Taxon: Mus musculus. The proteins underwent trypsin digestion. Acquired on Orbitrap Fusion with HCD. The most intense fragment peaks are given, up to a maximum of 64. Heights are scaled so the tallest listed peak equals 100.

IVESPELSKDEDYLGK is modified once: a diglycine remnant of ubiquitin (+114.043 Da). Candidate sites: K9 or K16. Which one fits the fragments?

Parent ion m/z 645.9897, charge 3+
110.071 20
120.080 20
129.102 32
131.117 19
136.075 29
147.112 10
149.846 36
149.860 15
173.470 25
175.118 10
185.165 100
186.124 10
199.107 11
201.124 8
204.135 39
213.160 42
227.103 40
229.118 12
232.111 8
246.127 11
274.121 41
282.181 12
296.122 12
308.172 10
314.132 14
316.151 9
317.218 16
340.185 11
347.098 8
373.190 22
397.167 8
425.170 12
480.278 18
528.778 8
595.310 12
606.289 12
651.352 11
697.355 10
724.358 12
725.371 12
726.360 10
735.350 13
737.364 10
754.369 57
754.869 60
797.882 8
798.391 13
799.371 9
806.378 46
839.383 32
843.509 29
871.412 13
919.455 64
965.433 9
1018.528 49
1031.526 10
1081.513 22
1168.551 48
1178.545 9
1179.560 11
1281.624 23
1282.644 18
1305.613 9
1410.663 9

The location is K9: IVESPELSK(gg)DEDYLGK. Compatible with y2 at 204.135, y4 at 480.278 and y7 at 839.383: K9. Not compatible: K16.

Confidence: 0.99
Fragment ions:
| m/z | ion |
|---|---|
| 147.112 | y1 |
| 204.135 | y2 |
| 317.218 | y3 |
| 480.278 | y4 |
| 595.310 | y5 |
| 724.358 | y6 |
| 839.383 | y7 |
| 1081.513 | y8 |
| 1168.551 | y9 |
| 1281.624 | y10 |
| 1410.663 | y11 |
| 754.369 | y12(2+) |
| 797.882 | y13(2+) |
| 213.160 | b2 |
| 129.102 | y1-18 |
| 186.124 | y2-18 |
| 185.165 | a2 |
| 296.122 | ESP-18 internal |
| 314.132 | ESP internal |
| 316.151 | VES internal |
| 340.185 | PEL internal |
| 136.075 | imm Y |
| 754.869 | y12(2+) 13C |
| 798.391 | y13(2+) 13C |